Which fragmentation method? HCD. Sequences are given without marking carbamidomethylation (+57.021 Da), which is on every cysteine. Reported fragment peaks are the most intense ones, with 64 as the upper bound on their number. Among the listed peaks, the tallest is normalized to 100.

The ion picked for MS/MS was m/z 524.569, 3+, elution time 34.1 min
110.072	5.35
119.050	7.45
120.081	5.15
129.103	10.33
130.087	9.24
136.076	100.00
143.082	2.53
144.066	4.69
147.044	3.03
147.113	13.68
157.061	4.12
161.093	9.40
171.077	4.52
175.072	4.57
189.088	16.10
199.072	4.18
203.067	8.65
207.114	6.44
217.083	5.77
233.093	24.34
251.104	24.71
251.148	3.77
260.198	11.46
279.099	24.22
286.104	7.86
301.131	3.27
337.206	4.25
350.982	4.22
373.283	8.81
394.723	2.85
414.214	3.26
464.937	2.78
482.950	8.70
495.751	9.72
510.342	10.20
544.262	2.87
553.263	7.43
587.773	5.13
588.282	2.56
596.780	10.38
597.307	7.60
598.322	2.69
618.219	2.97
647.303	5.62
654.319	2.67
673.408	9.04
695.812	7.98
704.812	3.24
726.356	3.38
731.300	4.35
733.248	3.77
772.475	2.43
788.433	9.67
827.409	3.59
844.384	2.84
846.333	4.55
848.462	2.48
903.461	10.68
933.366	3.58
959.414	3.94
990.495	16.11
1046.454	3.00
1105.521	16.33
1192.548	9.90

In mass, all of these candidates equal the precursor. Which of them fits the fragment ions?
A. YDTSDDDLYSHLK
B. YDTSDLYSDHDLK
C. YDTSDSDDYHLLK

C

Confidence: high, 99%
Peak assignments: 110.072 (imm. H); 129.103 (y1-H2O); 130.087 (y1-NH3); 136.076 (imm. Y); 147.113 (y1); 161.093 (int TS-CO); 171.077 (int TS-H2O); 175.072 (int SD-CO); 189.088 (int TS); 199.072 (int DT-H2O); 203.067 (int SD); 217.083 (int DT); 251.104 (a2); 260.198 (y2); 279.099 (b2); 301.131 (int YH); 337.206 (y5²⁺); 373.283 (y3); 394.723 (y6²⁺); 414.214 (int YHL); 495.751 (y8²⁺); 510.342 (y4); 544.262 (y9-H2O²⁺); 553.263 (y9²⁺); 587.773 (y10-H2O²⁺); 596.780 (y10²⁺); 647.303 (y11²⁺); 673.408 (y5); 695.812 (y12-H2O²⁺); 704.812 (y12²⁺); 788.433 (y6); 903.461 (y7); 990.495 (y8); 1105.521 (y9); 1192.548 (y10)